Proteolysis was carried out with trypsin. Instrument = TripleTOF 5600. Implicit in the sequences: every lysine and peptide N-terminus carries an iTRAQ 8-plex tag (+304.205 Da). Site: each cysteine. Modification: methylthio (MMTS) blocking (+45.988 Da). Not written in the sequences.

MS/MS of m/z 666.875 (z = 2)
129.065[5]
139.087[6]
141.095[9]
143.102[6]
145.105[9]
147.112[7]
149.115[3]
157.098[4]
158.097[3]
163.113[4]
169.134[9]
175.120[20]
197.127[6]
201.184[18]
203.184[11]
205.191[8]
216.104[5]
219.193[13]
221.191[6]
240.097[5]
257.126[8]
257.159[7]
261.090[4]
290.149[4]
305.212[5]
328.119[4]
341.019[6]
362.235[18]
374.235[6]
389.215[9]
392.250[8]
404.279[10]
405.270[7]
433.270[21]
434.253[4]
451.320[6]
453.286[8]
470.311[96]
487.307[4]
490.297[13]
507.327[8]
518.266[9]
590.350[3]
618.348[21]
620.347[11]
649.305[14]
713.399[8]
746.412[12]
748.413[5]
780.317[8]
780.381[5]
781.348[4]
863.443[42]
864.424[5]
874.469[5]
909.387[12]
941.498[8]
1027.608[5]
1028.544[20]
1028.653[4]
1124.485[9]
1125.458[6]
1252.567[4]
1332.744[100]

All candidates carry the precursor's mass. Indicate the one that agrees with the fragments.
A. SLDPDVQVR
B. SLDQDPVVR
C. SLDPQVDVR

The answer is B.

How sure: near certain
What each peak is:
mz,ion
175.12,y1
257.16,y2-NH3
305.21,intact tag
392.25,b1
453.29,y4-NH3
470.31,y4
620.35,b3
713.40,y6
748.41,b4
863.44,b5
941.50,y8
1332.74,precursor